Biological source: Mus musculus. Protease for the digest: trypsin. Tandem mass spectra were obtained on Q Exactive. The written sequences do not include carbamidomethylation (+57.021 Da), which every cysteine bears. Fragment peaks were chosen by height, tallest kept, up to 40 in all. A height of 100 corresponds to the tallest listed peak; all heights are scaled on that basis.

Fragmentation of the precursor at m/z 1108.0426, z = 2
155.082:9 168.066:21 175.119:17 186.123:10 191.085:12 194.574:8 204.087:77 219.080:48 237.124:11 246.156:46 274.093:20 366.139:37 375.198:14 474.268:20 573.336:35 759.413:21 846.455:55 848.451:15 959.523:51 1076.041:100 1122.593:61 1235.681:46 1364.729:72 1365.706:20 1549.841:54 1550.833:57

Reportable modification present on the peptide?
Yes. Modification list: oxidation on M1.

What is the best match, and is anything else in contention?
M(ox)ASSSGEGKELYLSWVVEAR (almost certain, 99%)

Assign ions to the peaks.
mz,ion
175.119,y1
246.156,y2
375.198,y3
474.268,y4
573.336,y5
759.413,y6
846.455,y7
959.523,y8
1122.593,y9
1235.681,y10
1364.729,y11
1549.841,y13
219.080,b2
155.082,b2-CH4SO
191.085,a2
1076.041,parent-CH4SO++
186.123,int. GK
1550.833,y13 13C

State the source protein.
NADPH--cytochrome P450 reductase (Por, P37040), residues 405 to 424.